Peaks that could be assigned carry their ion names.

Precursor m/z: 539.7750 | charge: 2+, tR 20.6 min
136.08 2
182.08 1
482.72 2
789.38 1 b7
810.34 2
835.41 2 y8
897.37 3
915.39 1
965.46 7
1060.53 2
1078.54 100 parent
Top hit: SRMGNSRSAL
How sure: 60%
Precursor neutral mass: 1077.535 Da

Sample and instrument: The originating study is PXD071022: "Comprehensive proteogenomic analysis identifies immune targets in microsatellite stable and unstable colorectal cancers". The sample comes from Homo sapiens. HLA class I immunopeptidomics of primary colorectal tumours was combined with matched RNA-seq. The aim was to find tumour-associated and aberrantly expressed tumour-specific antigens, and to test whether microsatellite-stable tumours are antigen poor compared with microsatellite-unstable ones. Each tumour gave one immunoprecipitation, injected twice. Conditions of this sample: material: primary tumor tissue (colon); clinical group: colorectal adenocarcinoma; extract: HLA class I peptides (W6/32 immunoprecipitation). No protease digestion was performed before the peptides were measured. Instrument for these spectra: Orbitrap Ascend.